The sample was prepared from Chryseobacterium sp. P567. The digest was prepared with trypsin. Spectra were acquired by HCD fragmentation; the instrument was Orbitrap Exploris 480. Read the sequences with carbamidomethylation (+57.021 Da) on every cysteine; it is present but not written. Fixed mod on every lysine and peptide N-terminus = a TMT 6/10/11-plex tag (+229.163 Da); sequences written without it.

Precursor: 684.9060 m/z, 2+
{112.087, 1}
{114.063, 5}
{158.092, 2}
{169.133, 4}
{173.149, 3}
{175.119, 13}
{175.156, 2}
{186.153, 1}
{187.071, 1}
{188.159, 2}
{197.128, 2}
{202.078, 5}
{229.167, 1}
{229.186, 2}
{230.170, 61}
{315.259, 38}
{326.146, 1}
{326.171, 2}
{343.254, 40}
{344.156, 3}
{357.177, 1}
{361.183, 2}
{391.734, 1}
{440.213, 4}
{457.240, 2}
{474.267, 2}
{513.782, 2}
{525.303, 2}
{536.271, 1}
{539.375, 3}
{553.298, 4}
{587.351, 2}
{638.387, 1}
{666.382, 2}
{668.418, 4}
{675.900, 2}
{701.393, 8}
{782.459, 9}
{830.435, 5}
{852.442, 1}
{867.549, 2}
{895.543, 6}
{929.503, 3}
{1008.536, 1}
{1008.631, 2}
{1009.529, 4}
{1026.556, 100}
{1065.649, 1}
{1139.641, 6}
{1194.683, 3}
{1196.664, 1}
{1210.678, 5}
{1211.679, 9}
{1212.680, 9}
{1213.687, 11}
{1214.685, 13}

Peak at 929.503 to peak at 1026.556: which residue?
The step is 97.053; proline (P) has residue mass 97.053 and matches it.

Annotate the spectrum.
| m/z | ion |
|---|---|
| 175.119 | y1 +R |
| 361.183 | y3 +GE |
| 474.267 | y4 +L |
| 587.351 | y5 +L |
| 701.393 | y6 +N |
| 830.435 | y7 +E |
| 929.503 | y8 +V |
| 1026.556 | y9 +P |
| 513.782 | y9^2 |
| 343.254 | b1 +I |
| 539.375 | b3 +PV |
| 668.418 | b4 +E |
| 782.459 | b5 +N |
| 895.543 | b6 +L |
| 1008.631 | b7 +L |
| 1065.649 | b8 +G |
| 1194.683 | b9 +E |
| 158.092 | y1-NH3 |
| 344.156 | y3-NH3 |
| 457.240 | y4-NH3 |
| 1009.529 | y9-NH3 |
| 315.259 | a1 |
| 867.549 | a6 |
| 675.900 | precursor-H2O^2 |
| 169.133 | int PV-CO |
| 187.071 | int GE |
| 197.128 | int PV |
| 326.171 | int PVE |
| 357.177 | int ENL |
| 440.213 | int PVEN |
| 553.298 | int PVENL |
| 666.382 | int PVENLL |
| 112.087 | imm(R-NH3) |
| 230.170 | intact tag |

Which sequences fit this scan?
1) IPVENLLGER [secure]

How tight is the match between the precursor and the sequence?
The mass error is -0.1 ppm, as the calculated m/z is 684.9061.

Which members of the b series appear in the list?
b1, b3, b4, b5, b6, b7, b8 and b9.

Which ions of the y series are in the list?
y1, y3, y4, y5, y6, y7, y8 and y9.

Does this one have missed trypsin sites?
No missed sites.